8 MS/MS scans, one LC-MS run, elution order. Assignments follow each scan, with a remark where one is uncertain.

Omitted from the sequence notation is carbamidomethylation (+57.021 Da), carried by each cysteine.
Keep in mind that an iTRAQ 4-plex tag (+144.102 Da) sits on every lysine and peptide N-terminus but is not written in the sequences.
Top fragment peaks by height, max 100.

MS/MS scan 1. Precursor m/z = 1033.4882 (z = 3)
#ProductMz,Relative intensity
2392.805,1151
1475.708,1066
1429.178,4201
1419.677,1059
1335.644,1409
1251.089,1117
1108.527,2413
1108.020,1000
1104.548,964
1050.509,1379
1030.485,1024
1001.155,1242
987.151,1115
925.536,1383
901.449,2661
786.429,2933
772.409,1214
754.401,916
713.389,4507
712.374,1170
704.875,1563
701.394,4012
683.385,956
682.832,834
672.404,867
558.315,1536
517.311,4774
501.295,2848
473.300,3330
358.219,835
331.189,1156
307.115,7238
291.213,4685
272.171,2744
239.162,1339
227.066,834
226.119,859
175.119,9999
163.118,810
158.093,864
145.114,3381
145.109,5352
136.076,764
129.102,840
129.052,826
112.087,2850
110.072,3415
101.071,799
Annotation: 175.12 y1 +R; 772.41 y6; 331.19 b1 +W; 501.30 b3 +GL; 558.32 b4 +G; 786.43 b6 +LD; 901.45 b7 +D; 1030.49 b8 +E; 158.09 y1-NH3; 754.40 y6-H2O; 713.39 y11-H3PO4^2+; 1050.51 y18-H3PO4^2+; 1108.02 y19-H3PO4^2+; 1335.64 b23-H3PO4^2+; 473.30 a3; 101.07 imm. Q; 112.09 imm. R-NH3; 145.11 tag ion; 1108.53 y19-H3PO4^2+ M+1
Call: WGLGLDDEGSSQGEPQSKS(ph)PQESRR - likely, 80% or WGLGLDDEGSSQGEPQS(ph)KSPQESRR - unlikely, 5% or anything else - unlikely, 15%

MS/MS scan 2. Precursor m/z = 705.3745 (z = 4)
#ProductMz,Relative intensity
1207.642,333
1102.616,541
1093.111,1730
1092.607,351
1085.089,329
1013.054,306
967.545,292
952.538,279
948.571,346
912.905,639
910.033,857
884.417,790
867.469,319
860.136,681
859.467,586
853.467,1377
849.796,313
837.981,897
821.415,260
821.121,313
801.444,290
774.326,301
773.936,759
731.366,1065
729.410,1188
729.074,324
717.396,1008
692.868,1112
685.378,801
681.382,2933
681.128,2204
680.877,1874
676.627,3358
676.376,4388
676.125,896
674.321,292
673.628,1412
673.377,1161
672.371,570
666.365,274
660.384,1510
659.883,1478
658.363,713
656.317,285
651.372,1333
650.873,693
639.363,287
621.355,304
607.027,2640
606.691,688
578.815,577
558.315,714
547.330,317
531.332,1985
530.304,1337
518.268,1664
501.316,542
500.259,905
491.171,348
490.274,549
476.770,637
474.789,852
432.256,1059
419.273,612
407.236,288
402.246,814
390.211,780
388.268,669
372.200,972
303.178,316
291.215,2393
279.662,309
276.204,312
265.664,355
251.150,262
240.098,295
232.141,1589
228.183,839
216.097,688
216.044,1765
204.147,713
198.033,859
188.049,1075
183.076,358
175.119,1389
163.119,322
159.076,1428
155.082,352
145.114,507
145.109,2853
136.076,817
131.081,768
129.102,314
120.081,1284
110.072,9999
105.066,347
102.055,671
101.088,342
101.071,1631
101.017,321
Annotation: 291.22 y1 +K; 419.27 y2 +Q; 547.33 y3 +Q; 676.38 y4 +E; 948.57 y5 +K; 474.79 y5^2+; 531.33 y6^2+ +L; 659.88 y8^2+ +QE; 717.40 y9^2+ +D; 773.94 y10^2+ +L; 910.03 y11^2+ +K; 607.03 y11^3+; 967.55 y12^2+ +D; 232.14 b1 +S; 303.18 b2 +A; 390.21 b3 +S; 518.27 b4 +Q; 402.25 y2-NH3; 530.30 y3-NH3; 658.36 y4-H2O; 650.87 y8-H2O^2+; 651.37 y8-NH3^2+; 372.20 b3-H2O; 500.26 b4-H2O; 674.32 b6-H3PO4; 204.15 a1; 490.27 a4; 680.88 prec-H3PO4^4+; 501.32 internal-LDK; 101.07 imm. Q; 102.06 imm. E; 145.11 tag ion; 660.38 y8^2+ M+1; 681.13 prec-H3PO4^4+ M+1; 681.38 prec-H3PO4^4+ M+2
Call: SASQS(ph)SLDKLDQELKEQQK - possible, 50% or SASQSS(ph)LDKLDQELKEQQK - possible, 50%

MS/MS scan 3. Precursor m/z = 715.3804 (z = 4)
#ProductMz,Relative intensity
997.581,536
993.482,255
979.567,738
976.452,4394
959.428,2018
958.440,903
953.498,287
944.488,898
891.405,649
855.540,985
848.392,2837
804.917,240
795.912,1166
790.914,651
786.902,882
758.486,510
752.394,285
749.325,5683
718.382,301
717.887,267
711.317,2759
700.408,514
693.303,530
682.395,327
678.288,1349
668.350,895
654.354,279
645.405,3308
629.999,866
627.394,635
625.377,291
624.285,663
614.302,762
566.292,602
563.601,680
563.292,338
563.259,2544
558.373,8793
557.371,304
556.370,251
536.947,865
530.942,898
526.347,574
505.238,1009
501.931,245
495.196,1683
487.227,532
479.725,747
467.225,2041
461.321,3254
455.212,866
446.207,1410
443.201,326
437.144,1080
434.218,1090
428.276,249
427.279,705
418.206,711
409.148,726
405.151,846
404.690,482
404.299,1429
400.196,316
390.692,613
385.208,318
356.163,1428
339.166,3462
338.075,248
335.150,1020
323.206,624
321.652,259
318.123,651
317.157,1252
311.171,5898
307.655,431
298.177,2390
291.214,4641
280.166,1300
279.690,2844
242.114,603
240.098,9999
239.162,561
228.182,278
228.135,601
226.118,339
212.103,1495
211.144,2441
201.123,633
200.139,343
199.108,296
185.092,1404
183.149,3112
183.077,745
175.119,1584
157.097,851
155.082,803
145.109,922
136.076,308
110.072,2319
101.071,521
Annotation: 291.21 y1 +K; 404.30 y2 +I; 461.32 y3 +G; 558.37 y4 +P; 279.69 y4^2+; 645.41 y5 +S; 323.21 y5^2+; 758.49 y6 +L; 855.54 y7 +P; 428.28 y7^2+; 317.16 b2 +GD; 418.21 b3 +T; 505.24 b4 +S; 321.65 b5^2+ +H; 405.15 b6^2+ +S(ph); 627.39 y5-H2O; 400.20 b3-H2O; 487.23 b4-H2O; 624.29 b5-H2O; 711.32 b6-H3PO4; 356.16 b6-H3PO4^2+; 404.69 b7-H3PO4^2+; 455.21 b8-H3PO4^2+; 495.20 b8-H2O^2+; 668.35 b11-H3PO4^2+; 717.89 b12-H3PO4^2+; 804.92 b14-H3PO4^2+; 953.50 b17-H3PO4^2+; 993.48 b17-H2O^2+; 242.11 internal-SPG; 280.17 internal-SPL-H2O; 298.18 internal-SPL; 385.21 internal-SSPL; 427.28 internal-PGK; 526.35 internal-PGKV; 625.38 internal-PTPGK; 700.41 internal-PGKVSS; 110.07 imm. H; 145.11 tag ion; 718.38 b12-H3PO4^2+ M+1
Call: GDTSHS(ph)PTPGKVSSPLSPLSPGIK - confident, 98%

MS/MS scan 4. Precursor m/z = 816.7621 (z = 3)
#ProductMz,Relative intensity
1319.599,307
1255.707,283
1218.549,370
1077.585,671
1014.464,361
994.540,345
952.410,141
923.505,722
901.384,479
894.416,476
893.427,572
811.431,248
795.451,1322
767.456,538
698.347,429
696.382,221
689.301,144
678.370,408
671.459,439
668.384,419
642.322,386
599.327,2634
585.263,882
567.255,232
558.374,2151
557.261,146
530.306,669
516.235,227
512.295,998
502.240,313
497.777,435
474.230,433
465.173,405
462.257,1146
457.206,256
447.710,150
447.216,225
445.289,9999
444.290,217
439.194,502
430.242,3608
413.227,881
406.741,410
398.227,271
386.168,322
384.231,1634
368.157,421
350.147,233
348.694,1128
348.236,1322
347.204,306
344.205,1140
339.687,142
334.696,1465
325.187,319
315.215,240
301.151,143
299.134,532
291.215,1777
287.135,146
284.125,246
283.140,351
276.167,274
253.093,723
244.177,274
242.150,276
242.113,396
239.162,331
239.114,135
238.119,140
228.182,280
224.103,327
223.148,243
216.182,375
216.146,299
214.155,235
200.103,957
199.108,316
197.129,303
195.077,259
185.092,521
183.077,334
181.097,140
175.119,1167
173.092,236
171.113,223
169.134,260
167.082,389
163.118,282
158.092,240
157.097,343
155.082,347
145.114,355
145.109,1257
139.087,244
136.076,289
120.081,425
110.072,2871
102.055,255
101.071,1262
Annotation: 291.22 y1 +K; 348.24 y2 +G; 445.29 y3 +P; 223.15 y3^2+; 558.37 y4 +L; 671.46 y5 +L; 1255.71 y12; 216.15 b1 +A; 344.21 b2 +Q; 530.31 b4 +SV; 893.43 b7 +S(ph)PV; 413.23 b3-H2O; 512.30 b4-H2O; 599.33 b5-H3PO4; 696.38 b6-H3PO4; 795.45 b7-H3PO4; 923.51 b8-H3PO4; 994.54 b9-H3PO4; 224.10 internal-PSG-H2O; 242.11 internal-PSG; 283.14 internal-QAT-H2O; 287.14 internal-SAQ; 299.13 internal-PSGG; 301.15 internal-QAT; 325.19 internal-PVQ; 386.17 internal-PSGGS; 457.21 internal-PSGGSA; 101.07 imm. Q; 145.11 tag ion
Call: AQSVS(ph)PVQATPSGGSAQLLPGK - confident, 98%

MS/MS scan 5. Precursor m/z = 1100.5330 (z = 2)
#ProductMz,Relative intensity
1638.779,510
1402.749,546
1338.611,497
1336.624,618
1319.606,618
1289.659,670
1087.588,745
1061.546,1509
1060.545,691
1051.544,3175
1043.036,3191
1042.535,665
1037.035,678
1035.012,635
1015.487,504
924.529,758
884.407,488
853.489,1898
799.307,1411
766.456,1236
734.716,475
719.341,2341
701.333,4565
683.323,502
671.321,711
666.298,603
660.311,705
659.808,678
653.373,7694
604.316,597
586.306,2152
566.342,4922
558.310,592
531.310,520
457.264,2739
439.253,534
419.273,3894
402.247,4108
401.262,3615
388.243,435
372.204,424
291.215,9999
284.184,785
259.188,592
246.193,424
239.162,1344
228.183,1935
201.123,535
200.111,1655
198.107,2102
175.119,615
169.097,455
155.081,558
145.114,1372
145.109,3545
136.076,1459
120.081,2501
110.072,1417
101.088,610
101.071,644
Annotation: 291.22 y1 +K; 419.27 y2 +Q; 566.34 y3 +F; 653.37 y4 +S; 766.46 y5 +I; 853.49 y6 +S; 924.53 y7 +A; 1087.59 y8 +Y; 388.24 b2 +RS; 604.32 b4 +SE; 719.34 b5 +D; 401.26 y2-H2O; 402.25 y2-NH3; 457.26 b3-H2O; 586.31 b4-H2O; 701.33 b5-H2O; 1015.49 b8-H3PO4; 1336.62 b11-H3PO4; 1051.54 prec-H3PO4^2+; 201.12 internal-SI; 101.07 imm. Q; 120.08 imm. F; 136.08 imm. Y; 145.11 tag ion
Call: RSSEDLS(ph)NYASISFQK - possible, 50% or RSS(ph)EDLSNYASISFQK - possible, 45% or RS(ph)SEDLSNYASISFQK - unlikely, 5%

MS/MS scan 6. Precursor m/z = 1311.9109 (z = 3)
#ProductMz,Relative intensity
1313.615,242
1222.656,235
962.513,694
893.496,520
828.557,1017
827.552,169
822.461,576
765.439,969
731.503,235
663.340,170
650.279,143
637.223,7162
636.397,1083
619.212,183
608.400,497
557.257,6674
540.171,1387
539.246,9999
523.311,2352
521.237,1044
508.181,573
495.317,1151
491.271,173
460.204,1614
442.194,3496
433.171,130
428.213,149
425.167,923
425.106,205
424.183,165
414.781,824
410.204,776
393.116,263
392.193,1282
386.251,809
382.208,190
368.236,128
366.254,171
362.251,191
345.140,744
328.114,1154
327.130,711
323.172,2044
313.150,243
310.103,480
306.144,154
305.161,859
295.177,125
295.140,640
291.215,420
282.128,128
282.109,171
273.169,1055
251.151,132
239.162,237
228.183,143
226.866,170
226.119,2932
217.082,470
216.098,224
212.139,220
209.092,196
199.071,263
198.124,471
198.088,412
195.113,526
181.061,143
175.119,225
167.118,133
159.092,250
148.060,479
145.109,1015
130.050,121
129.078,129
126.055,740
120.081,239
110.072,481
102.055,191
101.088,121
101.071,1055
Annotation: 148.06 y1 +E; 540.17 y4 +PQS(ph); 637.22 y5 +P; 273.17 b1 +Q; 386.25 b2 +L; 523.31 b3 +H; 636.40 b4 +I; 765.44 b5 +E; 822.46 b6 +G; 893.50 b7 +A; 1222.66 b10 +SLE; 130.05 y1-H2O; 217.08 y2-H3PO4; 345.14 y3-H3PO4; 425.11 y3-H2O; 442.19 y4-H3PO4; 539.25 y5-H3PO4; 619.21 y5-H2O; 962.51 b8-H2O; 495.32 a3; 608.40 a4; 167.12 internal-PP-CO; 195.11 internal-PP; 198.09 internal-GAS-H2O; 198.12 internal-QP-CO; 216.10 internal-GAS; 226.12 internal-QP; 251.15 internal-LH; 323.17 internal-QPP; 393.12 internal-PQS(ph); 101.07 imm. Q; 102.06 imm. E; 110.07 imm. H; 145.11 tag ion
Call: QLHIEGASLELSDDDTESKTS(ph)DVNDTQPPQS(ph)E - unlikely, 25% or QLHIEGASLELSDDDTES(ph)KTSDVNDTQPPQS(ph)E - unlikely, 15% or QLHIEGASLELS(ph)DDDTESKTSDVNDTQPPQS(ph)E - unlikely, 15% or QLHIEGASLELSDDDTESKT(ph)SDVNDTQPPQS(ph)E - unlikely, 10% or anything else - unlikely, 35%

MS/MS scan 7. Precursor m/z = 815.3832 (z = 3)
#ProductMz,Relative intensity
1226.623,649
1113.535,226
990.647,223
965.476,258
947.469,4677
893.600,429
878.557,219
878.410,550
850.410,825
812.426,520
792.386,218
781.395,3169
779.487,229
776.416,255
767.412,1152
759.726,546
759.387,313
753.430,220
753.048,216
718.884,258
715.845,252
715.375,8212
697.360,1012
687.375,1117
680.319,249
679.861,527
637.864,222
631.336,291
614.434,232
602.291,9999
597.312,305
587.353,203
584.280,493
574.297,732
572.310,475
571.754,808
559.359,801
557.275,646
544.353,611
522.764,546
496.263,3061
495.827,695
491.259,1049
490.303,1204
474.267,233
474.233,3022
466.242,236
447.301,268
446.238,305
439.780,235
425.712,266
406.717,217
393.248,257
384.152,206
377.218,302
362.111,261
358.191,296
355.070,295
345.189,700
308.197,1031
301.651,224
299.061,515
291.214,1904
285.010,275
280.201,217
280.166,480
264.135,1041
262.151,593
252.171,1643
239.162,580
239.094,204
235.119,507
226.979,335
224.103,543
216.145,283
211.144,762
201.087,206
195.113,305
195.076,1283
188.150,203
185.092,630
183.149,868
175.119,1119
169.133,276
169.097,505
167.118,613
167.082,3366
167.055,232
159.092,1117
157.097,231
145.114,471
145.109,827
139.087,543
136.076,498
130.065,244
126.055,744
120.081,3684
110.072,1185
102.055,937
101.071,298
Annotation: 175.12 y1 +R; 262.15 y2 +S; 496.26 y4 +PH; 597.31 y5 +T; 781.40 y7 +PS; 571.75 y10^2+ +PPS(ph); 216.15 b1 +A; 345.19 b2 +E; 474.23 b3 +E; 602.29 b4 +Q; 715.38 b5 +L; 812.43 b6 +P; 850.41 y8-H3PO4; 425.71 y8-H3PO4^2+; 947.47 y9-H3PO4; 522.76 y10-H3PO4^2+; 584.28 b4-H2O; 697.36 b5-H2O; 188.15 a1; 446.24 a3; 574.30 a4; 687.38 a5; 157.10 internal-PS-CO; 167.08 internal-PS-H2O; 167.12 internal-PP-CO; 183.15 internal-LP-CO; 185.09 internal-PS; 195.11 internal-PP; 211.14 internal-LP; 235.12 internal-PH; 308.20 internal-LPP; 362.11 internal-S(ph)PP; 101.07 imm. Q; 102.06 imm. E; 110.07 imm. H; 145.11 tag ion
Call: AEEQLPPLLS(ph)PPS(ph)PSTPHSR - confident, 99%

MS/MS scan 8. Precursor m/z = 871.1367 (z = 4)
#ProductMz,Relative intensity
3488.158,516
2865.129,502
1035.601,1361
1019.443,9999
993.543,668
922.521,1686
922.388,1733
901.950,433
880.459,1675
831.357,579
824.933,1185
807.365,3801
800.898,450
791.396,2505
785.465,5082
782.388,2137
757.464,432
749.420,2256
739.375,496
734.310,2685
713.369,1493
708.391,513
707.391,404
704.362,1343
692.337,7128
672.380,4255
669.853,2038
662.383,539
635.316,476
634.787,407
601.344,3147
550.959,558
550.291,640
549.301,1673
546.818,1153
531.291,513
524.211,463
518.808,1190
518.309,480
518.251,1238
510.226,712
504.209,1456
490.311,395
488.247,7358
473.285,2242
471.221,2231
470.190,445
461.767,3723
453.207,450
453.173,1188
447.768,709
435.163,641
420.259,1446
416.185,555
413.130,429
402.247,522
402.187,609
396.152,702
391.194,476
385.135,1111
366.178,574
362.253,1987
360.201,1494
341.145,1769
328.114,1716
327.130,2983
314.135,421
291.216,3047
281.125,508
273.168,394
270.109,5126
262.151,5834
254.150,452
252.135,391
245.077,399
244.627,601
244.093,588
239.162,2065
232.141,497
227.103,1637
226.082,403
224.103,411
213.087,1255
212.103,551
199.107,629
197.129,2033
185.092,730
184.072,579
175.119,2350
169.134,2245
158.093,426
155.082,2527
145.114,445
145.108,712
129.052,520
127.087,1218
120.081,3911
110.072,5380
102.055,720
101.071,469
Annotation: 175.12 y1 +R; 262.15 y2 +S; 391.19 y3 +E; 488.25 y4 +P; 244.63 y4^2+; 635.32 y5 +F; 692.34 y6 +G; 807.37 y7 +D; 922.39 y8 +D; 1019.44 y9 +P; 510.23 y9^2+; 232.14 b1 +S; 360.20 b2 +Q; 473.29 b3 +L; 601.34 b4 +Q; 672.38 b5 +A; 785.47 b6 +L; 922.52 b7 +H; 461.77 b7^2+; 1035.60 b8 +I; 518.31 b8^2+; 546.82 b9^2+ +G; 669.85 b11^2+ +MD; 713.37 b12^2+ +S; 158.09 y1-NH3; 471.22 y4-NH3; 704.36 b12-H2O^2+; 791.40 b14-H3PO4^2+; 127.09 internal-GP-CO; 155.08 internal-GP; 185.09 internal-PD-CO; 199.11 internal-EP-CO; 212.10 internal-GPG; 213.09 internal-PD; 227.10 internal-EP; 244.09 internal-GDA; 270.11 internal-PGD; 314.14 internal-PES; 327.13 internal-GPGD; 328.11 internal-PDD; 341.15 internal-PGDA; 385.14 internal-PDDG; 470.19 internal-PGDAE; 101.07 imm. Q; 102.06 imm. E; 110.07 imm. H; 120.08 imm. F; 145.11 tag ion
Call: SQLQALHIGMDSSS(ph)IGSGPGDAEPDDGFPESR - possible, 40% or SQLQALHIGMDSS(ph)SIGSGPGDAEPDDGFPESR - unlikely, 30% or SQLQALHIGMDS(ph)SSIGSGPGDAEPDDGFPESR - unlikely, 25%

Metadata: The biological source of the sample is Mus musculus. Conditions of this sample: material: primary astrocytes; extract: singly phosphorylated peptides; fraction: 2. Cleaved with trypsin. Mass spectrometer: Q Exactive.